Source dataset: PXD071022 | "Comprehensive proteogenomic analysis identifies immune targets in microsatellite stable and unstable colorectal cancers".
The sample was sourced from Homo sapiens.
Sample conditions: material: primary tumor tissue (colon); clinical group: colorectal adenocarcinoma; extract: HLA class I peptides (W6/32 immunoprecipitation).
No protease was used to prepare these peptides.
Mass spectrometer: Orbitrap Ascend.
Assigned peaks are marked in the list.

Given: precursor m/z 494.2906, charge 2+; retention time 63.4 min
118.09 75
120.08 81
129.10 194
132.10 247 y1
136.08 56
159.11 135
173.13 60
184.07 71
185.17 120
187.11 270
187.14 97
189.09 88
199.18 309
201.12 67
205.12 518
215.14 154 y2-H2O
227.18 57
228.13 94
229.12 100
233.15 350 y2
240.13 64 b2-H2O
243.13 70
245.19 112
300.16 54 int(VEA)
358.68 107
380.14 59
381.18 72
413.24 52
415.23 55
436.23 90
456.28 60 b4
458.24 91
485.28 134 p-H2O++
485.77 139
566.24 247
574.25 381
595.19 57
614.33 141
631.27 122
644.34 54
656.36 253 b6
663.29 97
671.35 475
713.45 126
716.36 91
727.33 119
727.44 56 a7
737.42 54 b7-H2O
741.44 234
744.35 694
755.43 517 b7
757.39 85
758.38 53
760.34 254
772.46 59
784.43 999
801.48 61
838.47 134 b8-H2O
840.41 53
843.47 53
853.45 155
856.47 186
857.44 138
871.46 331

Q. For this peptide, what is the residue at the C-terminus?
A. Leucine or isoleucine, symbol L/I.

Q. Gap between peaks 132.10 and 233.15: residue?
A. Here the gap is 101.05, a match for threonine (T) with its residue mass of 101.05.

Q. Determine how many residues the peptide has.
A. It contains 9 residues.

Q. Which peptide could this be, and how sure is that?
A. {"KEVVEAVTI": 0.99}

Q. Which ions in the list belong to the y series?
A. y1 and y2.